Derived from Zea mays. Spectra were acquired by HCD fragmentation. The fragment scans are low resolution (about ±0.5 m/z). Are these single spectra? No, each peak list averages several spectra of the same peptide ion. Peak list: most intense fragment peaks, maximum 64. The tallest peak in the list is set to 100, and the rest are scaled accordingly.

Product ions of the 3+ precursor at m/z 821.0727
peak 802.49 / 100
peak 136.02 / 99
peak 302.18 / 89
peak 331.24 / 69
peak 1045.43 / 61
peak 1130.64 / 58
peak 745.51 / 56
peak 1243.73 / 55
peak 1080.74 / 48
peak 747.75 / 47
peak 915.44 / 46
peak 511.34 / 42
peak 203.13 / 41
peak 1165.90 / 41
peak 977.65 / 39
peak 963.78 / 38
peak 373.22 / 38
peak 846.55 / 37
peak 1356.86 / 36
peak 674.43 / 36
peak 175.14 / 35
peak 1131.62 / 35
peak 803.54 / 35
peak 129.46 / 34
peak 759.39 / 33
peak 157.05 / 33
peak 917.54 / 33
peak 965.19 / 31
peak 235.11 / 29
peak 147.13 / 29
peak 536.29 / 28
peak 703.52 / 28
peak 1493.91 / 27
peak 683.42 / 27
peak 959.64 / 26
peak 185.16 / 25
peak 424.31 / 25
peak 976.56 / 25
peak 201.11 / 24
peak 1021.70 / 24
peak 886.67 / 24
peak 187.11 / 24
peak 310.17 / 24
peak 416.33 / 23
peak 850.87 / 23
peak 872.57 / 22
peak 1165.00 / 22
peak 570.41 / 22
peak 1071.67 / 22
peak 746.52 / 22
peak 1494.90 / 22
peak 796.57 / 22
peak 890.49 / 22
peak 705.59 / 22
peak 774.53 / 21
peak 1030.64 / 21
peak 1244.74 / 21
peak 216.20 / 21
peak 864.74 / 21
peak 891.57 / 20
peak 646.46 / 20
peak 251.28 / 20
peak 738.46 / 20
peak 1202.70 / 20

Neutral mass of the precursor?
The neutral mass is 2460.196 Da, from (m/z − 1.00728) × 3.

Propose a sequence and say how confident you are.
SDVAYFDAVHLLSQLGAYSNYK - high, 99%

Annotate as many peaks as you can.
147.13	y(1)
310.17	y(2)
424.31	y(3)
511.34	y(4)
674.43	y(5)
745.51	y(6)
802.49	y(7)
915.44	y(8)
1130.64	y(10)
1243.73	y(11)
1356.86	y(12)
1493.91	y(13)
747.75	y(13)(2+)
963.78	y(17)(2+)
1045.43	y(18)(2+)
1080.74	y(19)(2+)
203.13	b(2)
302.18	b(3)
373.22	b(4)
536.29	b(5)
683.42	b(6)
738.46	y(13)-18(2+)
1071.67	y(19)-18(2+)
185.16	b(2)-18
175.14	a(2)
136.02	Y immonium
746.52	y(6) M+1
803.54	y(7) M+1
1131.62	y(10) M+1
1244.74	y(11) M+1
1494.90	y(13) M+1

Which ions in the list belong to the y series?
y1, y2, y3, y4, y5, y6, y7, y8, y10, y11, y12, y13, y17, y18 and y19.